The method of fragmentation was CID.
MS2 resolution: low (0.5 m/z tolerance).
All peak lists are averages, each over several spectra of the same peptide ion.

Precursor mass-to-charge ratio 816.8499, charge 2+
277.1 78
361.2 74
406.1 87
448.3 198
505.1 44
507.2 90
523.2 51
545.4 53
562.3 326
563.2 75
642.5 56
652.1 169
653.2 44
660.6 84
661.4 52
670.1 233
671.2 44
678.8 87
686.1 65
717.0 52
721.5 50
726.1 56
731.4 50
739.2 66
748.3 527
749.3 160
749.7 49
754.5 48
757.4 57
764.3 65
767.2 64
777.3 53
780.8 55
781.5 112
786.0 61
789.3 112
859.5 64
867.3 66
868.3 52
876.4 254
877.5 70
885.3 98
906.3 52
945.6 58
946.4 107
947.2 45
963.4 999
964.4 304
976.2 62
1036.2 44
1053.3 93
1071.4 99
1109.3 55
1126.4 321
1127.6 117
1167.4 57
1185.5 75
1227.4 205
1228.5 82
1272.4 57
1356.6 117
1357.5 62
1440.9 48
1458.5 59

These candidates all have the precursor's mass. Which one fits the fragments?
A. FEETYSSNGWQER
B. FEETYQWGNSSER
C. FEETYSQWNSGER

Answer: C
Count the b and y ions that match: 13 for A, 10 for B and 20 for C.

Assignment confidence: 0.99
Peak assignments: b2 = 277.1, y3 = 361.2, b3 = 406.1, y4 = 448.3, b4 = 507.2, y5 = 562.3, y5 isotope = 563.2, b5-H2O = 652.1, b5 = 670.1, b5 isotope = 671.2, y11++ = 678.8, b6-H2O = 739.2, y6 = 748.3, y6 isotope = 749.3, b6 = 757.4, b7-H2O = 867.3, y7 = 876.4, y7 isotope = 877.5, b7 = 885.3, y8-NH3 = 946.4, y8 = 963.4, y8 isotope = 964.4, b8-H2O = 1053.3, b8 = 1071.4, y9 = 1126.4, y9 isotope = 1127.6, b9-H2O = 1167.4, b9 = 1185.5, y10 = 1227.4, y10 isotope = 1228.5, b10 = 1272.4, y11 = 1356.6, y11 isotope = 1357.5, b12 = 1458.5